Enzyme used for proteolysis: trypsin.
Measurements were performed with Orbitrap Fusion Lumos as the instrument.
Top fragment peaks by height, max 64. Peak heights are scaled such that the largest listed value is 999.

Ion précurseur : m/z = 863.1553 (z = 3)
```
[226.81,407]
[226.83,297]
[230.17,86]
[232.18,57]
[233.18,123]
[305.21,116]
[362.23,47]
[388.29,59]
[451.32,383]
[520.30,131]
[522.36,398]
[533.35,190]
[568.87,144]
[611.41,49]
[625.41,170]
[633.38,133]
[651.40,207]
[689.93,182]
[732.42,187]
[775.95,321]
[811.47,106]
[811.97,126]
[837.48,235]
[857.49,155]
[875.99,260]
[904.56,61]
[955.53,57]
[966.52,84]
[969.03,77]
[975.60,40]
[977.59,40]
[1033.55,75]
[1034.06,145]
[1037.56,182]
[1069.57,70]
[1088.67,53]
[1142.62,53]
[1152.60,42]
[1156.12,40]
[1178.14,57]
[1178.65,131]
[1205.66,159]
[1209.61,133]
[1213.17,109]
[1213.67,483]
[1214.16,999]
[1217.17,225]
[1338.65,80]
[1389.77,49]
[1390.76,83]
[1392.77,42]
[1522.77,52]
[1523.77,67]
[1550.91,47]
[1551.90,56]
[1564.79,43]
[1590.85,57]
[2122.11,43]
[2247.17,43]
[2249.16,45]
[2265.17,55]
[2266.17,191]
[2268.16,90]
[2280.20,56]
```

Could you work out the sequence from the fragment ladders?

Precursor m/z 863.1553 at 3+ works out to 2586.444 Da neutral mass.

Starting from water plus a proton (19.018), the y series reads from the C-terminus:
y1 451.32: +432.30 = K(+304.21)
y2 522.36: +71.04 = A
y3 651.40: +129.04 = E
y4 837.48: +186.08 = W
y5 966.52: +129.04 = E
y6 1037.56: +71.04 = A
y7 1152.60: +115.04 = D
y8 1209.61: +57.01 = G
y9 1338.65: +129.04 = E
y11 1522.77: +184.12 = possibly A + L/I
Gap from the last y ion to MH+: 1064.68 = a gap of unknown composition

b series, read from the N-terminus, starting from a proton (1.007):
b1 362.23: +361.22 = G with the terminal +304.21
b3 520.30: +158.07 = possibly A + S, or G + T
b4 633.38: +113.08 = L/I
b? 1550.91: +917.53 = a gap of unknown composition

From b 633.38, y 1522.77 and the neutral mass: 432.31 = K(+304.21)

Putting the steps together: (tmtpro)-G[158.07]LK(tmtpro)[184.12]EGDAEWEAK(tmtpro). This is not a full sequence. Read L as L or I.

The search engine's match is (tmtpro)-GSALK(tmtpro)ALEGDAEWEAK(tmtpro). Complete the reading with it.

SA accounts for the 158.07 gap (calc. 158.069).
AL accounts for the 184.12 gap (calc. 184.121).
The whole peptide comes to 2586.448 Da, against 2586.444 measured.

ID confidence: 99%
What each peak is: 451.32 y1; 522.36 y2; 651.40 y3; 837.48 y4; 966.52 y5; 1037.56 y6; 1152.60 y7; 1209.61 y8; 1338.65 y9; 1522.77 y11; 362.23 b1; 520.30 b3; 633.38 b4; 533.35 b5(2+); 568.87 b6(2+); 625.41 b7(2+); 689.93 b8(2+); 1550.91 b10; 775.95 b10(2+); 811.47 b11(2+); 875.99 b12(2+); 969.03 b13(2+); 1033.55 b14(2+); 857.49 precursor-NH3(3+); 305.21 intact tag; 811.97 b11(2+)+i; 1034.06 b14(2+)+i; 1523.77 y11+i